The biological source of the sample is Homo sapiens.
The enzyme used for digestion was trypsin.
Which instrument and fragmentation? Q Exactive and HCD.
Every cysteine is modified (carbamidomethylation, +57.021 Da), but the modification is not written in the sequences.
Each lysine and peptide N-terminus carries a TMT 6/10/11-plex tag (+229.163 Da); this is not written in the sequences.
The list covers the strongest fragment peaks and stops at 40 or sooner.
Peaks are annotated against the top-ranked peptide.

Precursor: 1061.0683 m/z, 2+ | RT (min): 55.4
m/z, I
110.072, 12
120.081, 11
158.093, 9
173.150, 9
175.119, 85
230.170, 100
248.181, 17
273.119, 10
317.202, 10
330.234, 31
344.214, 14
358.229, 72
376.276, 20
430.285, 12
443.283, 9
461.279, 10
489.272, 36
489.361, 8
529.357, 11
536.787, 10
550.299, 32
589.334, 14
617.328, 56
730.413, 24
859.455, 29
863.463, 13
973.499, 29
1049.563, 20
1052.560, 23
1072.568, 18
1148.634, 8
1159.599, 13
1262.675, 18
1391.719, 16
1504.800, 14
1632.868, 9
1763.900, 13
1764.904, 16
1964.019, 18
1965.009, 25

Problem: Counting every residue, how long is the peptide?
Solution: The peptide has 16 residues.

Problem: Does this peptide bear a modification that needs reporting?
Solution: The answer is no.

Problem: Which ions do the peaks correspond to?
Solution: 175.119 = y1; 550.299 = y4; 863.463 = y7; 1049.563 = y9; 1148.634 = y10; 1262.675 = y11; 1391.719 = y12; 1504.800 = y13; 1632.868 = y14; 1763.900 = y15; 358.229 = b1; 489.272 = b2; 617.328 = b3; 730.413 = b4; 859.455 = b5; 973.499 = b6; 1072.568 = b7; 1159.599 = b8; 158.093 = y1-NH3; 273.119 = y2-NH3; 330.234 = a1; 461.279 = a2; 589.334 = a3; 1052.560 = p-NH3^2; 120.081 = imm F; 230.170 = intact tag; 1764.904 = y15 13C

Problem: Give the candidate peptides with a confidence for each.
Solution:
* QMQLENVSVALEFLDR	0.99

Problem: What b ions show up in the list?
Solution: b1, b2, b3, b4, b5, b6, b7 and b8.

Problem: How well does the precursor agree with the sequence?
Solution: m/z (calc) = 1061.0642; error = +3.8 ppm.

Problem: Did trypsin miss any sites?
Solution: Zero missed sites.